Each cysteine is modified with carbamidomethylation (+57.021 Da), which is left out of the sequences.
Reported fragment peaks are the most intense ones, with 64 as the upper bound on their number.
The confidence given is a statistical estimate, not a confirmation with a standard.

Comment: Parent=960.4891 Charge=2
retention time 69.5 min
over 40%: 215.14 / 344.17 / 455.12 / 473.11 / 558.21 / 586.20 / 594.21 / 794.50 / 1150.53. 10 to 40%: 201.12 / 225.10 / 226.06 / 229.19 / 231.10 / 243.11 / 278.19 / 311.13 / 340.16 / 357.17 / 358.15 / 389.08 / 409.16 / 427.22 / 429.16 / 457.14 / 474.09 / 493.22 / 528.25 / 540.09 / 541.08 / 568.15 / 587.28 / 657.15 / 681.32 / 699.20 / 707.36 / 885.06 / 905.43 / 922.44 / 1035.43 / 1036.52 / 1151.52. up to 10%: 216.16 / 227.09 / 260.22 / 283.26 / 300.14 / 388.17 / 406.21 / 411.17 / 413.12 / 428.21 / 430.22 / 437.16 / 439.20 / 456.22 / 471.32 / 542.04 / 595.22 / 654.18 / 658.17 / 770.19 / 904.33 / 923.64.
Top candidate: EIDDILADLQSLTSQMK, probability 0.99
Chemical formula: C81H138N20O31S
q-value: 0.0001
Species: Bacillus subtilis
Observed mass: 1918.964 Da
Fragment ions: a2 215.14, b2-H2O 225.10, b2 243.11, y2 278.19, b3-H2O 340.16, b3 358.15, y3-H2O 388.17, y3 406.21, b4-H2O 455.12, b4-H2O isotope 456.22, b4 473.11, b4 isotope 474.09, y4 493.22, a5 558.21, b5-H2O 568.15, b5 586.20, b5 isotope 587.28, y5 594.21, y5 isotope 595.22, b6-H2O 681.32, b6 699.20, y6 707.36, y7 794.50, y8-NH3 905.43, y8 922.44, y9 1035.43, y9 isotope 1036.52, y10 1150.53, y10 isotope 1151.52

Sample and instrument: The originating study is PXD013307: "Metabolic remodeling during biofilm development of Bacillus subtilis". Organism of origin: Bacillus subtilis subsp. subtilis NCIB 3610 = ATCC 6051 = DSM 10. Sample details: strain: NCIB 3610; material: pellicle biofilm cells; time: 28 h. The digestion used trypsin. The peptide ions were fragmented by HCD. Fragment tolerance: 0.5 m/z.